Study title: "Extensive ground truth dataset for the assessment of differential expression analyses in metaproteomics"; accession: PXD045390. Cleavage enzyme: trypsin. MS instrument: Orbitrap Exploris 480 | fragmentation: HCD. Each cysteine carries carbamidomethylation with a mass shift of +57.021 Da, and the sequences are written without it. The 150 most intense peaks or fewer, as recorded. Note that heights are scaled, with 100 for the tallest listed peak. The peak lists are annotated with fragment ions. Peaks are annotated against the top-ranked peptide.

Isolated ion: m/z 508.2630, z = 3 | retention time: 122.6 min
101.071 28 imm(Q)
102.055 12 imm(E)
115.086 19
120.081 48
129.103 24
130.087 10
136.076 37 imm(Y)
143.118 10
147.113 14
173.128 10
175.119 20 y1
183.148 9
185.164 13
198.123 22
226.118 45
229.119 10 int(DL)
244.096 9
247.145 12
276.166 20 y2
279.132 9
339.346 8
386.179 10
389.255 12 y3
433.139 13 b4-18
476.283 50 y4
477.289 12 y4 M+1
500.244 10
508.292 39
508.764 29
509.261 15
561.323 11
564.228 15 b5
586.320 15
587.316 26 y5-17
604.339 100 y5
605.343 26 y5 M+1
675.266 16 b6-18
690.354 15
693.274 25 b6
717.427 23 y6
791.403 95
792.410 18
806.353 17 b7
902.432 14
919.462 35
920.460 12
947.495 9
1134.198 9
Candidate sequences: {"N(+0.98)GYDLELIQSITR": "firm, 98%"}
Mods: deamidation on N1
Mass error: -0.2 ppm
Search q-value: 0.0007
Measured neutral mass: 1521.767 Da